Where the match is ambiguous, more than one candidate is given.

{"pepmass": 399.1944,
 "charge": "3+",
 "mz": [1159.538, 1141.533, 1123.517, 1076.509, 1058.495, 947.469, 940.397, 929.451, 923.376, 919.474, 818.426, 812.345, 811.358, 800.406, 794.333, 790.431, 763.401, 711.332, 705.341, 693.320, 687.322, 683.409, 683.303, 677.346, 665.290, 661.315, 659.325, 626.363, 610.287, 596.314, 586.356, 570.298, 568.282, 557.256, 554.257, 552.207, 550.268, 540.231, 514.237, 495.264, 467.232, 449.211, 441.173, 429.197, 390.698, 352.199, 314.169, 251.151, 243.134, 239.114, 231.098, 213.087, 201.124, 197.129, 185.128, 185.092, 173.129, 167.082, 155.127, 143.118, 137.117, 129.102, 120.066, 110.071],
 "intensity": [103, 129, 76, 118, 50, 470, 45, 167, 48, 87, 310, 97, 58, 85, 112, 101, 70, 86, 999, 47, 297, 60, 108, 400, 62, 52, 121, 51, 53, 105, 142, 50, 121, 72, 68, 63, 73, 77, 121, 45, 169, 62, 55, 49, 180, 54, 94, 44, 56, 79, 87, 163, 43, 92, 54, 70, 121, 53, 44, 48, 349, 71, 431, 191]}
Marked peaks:
* 120.07 = y1 +T
* 467.23 = b4
* 568.28 = b5 +T
* 705.34 = b6 +H
* 818.43 = b7 +L
* 947.47 = b8 +E
* 1076.51 = b9 +E
* 231.10 = y2-18
* 610.29 = y5-18
* 711.33 = y6-18
* 550.27 = b5-18
* 929.45 = b8-18
* 1058.50 = b9-18
* 677.35 = a6
* 790.43 = a7
* 919.47 = a8
* 239.11 = TH internal
* 243.13 = LE internal
* 251.15 = HL internal
* 352.20 = THL internal
* 441.17 = SDTH internal
* 110.07 = imm(H)
Sequence: K[Label:13C(6)15N(2)]QSDTHLEET
Posterior probability: 99%
Mods: a heavy SILAC label on K1
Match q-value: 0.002
Source protein: Programmed cell death 1 ligand 1 (CD274, Q9NZQ7)
Location: 281-290
Organism: Homo sapiens

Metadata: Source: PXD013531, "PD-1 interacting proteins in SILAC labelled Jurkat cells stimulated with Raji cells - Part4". Derived from Homo sapiens. Recorded for this sample: strain: Jurkat T cells with heavy-labelled Raji B cells; material: PD-1-OST affinity-purified complexes from cell lysate; extract: Strep-Tactin affinity purification. Digestion of the proteins employed trypsin. The mass spectrometer was Orbitrap Fusion Lumos. Charge deconvolution was applied to those fragments whose charge was readable.